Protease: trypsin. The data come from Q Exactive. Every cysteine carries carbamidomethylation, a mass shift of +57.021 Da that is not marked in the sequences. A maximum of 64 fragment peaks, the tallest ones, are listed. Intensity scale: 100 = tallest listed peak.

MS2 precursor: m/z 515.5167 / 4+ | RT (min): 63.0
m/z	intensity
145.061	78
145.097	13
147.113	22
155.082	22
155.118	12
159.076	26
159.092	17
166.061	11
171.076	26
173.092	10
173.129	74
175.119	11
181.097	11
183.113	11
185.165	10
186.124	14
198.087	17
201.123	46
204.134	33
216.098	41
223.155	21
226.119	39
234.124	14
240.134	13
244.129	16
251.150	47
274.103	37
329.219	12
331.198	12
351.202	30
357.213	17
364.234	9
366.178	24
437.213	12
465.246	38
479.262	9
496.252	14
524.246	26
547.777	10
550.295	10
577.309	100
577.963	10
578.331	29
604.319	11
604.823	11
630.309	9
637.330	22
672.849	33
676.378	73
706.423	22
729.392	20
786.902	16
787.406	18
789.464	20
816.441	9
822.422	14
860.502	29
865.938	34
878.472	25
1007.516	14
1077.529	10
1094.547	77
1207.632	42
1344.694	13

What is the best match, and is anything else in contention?
  LSGASADIHLSEGDKINFGK, probability 99%

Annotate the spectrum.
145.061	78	int. SG
145.097	13	n/a
147.113	22	y1
155.082	22	n/a
155.118	12	n/a
159.076	26	int. AS
159.092	17	n/a
166.061	11	n/a
171.076	26	n/a
173.092	10	n/a
173.129	74	a2
175.119	11	n/a
181.097	11	n/a
183.113	11	b2-H2O
185.165	10	n/a
186.124	14	y2-H2O
198.087	17	int. SGA-H2O
201.123	46	b2
204.134	33	y2
216.098	41	int. SGA
223.155	21	int. IH-CO
226.119	39	n/a
234.124	14	n/a
240.134	13	b3-H2O
244.129	16	int. DK
251.150	47	int. IH
274.103	37	int. SAD
329.219	12	n/a
331.198	12	n/a
351.202	30	y3
357.213	17	int. DKI
364.234	9	int. IHL
366.178	24	int. DIH
437.213	12	int. ADIH
465.246	38	y4
479.262	9	int. DIHL
496.252	14	n/a
524.246	26	n/a
547.777	10	y10^2
550.295	10	n/a
577.309	100	n/a
577.963	10	n/a
578.331	29	y5
604.319	11	y11^2
604.823	11	y11^2 13C
630.309	9	n/a
637.330	22	n/a
672.849	33	y12^2
676.378	73	n/a
706.423	22	y6
729.392	20	y13^2
786.902	16	y14^2
787.406	18	y14^2 13C
789.464	20	n/a
816.441	9	n/a
822.422	14	y15^2
860.502	29	n/a
865.938	34	y16^2
878.472	25	y8
1007.516	14	y9
1077.529	10	y10-NH3
1094.547	77	y10
1207.632	42	y11
1344.694	13	y12

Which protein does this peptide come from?
Persulfide dioxygenase ETHE1, mitochondrial (ethe1, A0A8P4KDW4), residues 148 to 167.

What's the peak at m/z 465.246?
m/z 465.246 corresponds to y4, i.e. the last 4 residues (NFGK), charge 1+.